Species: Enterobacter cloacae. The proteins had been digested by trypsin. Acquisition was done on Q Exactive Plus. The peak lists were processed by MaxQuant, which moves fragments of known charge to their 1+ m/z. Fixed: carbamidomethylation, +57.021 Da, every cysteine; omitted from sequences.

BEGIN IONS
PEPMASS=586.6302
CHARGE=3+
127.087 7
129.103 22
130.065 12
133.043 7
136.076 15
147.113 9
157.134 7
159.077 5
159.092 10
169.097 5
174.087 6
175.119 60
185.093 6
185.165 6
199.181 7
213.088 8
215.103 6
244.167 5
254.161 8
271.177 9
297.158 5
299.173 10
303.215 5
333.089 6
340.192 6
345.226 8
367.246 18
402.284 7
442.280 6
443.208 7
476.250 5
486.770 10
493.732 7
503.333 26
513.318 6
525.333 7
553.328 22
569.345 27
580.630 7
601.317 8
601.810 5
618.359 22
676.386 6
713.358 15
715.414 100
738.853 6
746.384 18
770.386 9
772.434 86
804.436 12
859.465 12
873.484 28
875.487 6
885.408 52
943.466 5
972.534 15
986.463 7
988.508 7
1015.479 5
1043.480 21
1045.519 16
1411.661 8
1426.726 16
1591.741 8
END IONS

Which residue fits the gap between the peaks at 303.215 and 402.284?
Spacing 99.069 -> valine (V), residue mass 99.068.

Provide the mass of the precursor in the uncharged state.
1756.869 Da = 3 × (m/z − 1.00728).

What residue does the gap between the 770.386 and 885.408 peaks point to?
That is a gap of 115.022, so it matches aspartate (D) (residue mass 115.027).

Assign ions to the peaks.
175.119: y1 +R, 303.215: y2 +K, 402.284: y3 +V, 503.333: y4 +T, 618.359: y5 +D, 715.414: y6 +P, 772.434: y7 +G, 873.484: y8 +T, 988.508: y9 +D, 254.161: b2 +RP, 367.246: b3 +L, 553.328: b4 +W, 713.358: b5 +C, 770.386: b6 +G, 885.408: b7 +D, 443.208: b7++, 986.463: b8 +T, 493.732: b8++, 1043.480: b9 +G, 525.333: a4, 1015.479: a9, 580.630: parent-H2O+++, 159.077: internal-TG, 185.093: internal-PD-CO, 213.088: internal-PD, 333.089: internal-CGD, 133.043: imm(C(cam)), 159.092: imm(W)

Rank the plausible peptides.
{"RPLWCGDTGPDTVKR": "near certain, 99%"}

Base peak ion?
The peak at m/z 715.414 belongs to y6, i.e. the last 6 residues (PDTVKR), charge 1+.

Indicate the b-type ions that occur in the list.
b2, b3, b4, b5, b6, b7, b8 and b9.

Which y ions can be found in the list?
y1, y2, y3, y4, y5, y6, y7, y8 and y9.

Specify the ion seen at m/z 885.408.
The ion at m/z 885.408 is b7, corresponding to the first 7 residues (RPLWCGD), charge 1+.